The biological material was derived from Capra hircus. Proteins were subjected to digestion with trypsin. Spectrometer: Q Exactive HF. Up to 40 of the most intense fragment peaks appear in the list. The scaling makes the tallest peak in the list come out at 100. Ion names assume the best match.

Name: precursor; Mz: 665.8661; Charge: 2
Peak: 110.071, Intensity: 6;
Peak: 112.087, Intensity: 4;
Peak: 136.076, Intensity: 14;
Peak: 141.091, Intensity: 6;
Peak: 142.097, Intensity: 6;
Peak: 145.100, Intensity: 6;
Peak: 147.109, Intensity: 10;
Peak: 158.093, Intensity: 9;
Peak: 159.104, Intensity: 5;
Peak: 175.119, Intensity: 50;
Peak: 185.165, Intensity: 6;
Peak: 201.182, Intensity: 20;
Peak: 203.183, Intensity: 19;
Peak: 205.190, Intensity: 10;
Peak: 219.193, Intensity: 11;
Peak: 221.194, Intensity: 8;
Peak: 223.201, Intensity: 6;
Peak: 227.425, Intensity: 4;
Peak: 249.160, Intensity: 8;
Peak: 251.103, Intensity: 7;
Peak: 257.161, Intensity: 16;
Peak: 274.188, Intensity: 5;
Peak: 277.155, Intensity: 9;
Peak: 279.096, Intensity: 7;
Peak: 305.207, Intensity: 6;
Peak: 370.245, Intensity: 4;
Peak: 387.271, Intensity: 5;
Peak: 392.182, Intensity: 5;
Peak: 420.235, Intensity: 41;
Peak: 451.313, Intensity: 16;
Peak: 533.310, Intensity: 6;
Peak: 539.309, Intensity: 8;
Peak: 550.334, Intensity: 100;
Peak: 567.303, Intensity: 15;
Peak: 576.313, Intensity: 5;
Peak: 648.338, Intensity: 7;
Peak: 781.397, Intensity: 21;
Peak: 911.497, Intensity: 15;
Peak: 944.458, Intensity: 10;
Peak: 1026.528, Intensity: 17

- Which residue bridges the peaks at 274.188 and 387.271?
  With a residue mass of 113.084, leucine or isoleucine (L/I) matches the gap of 113.083.

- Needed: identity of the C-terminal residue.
  Arginine, R.

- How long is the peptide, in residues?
  Its length is 8 residues.

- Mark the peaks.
  y1+ +R (175.119), y2+ +V (274.188), y3+ +L (387.271), y4+ +Y (550.334), y7+ +FVN[Deamidated] (911.497), b1+ +[iTRAQ8plex]-D (420.235), b2+ +F (567.303), b4+ +VN[Deamidated] (781.397), b5+ +Y (944.458), y1-NH3+ (158.093), y2-NH3+ (257.161), y3-NH3+ (370.245), y4-NH3+ (533.310), y5-NH3+ (648.338), a2+ (539.309), internal YL-CO (249.160), internal N[Deamidated]Y-CO (251.103), internal YL (277.155), internal N[Deamidated]Y (279.096), internal N[Deamidated]YL (392.182), R-NH3 immonium (112.087), Y immonium (136.076)

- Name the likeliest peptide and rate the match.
  [iTRAQ8plex]-DFVN[Deamidated]YLVR, probability 99%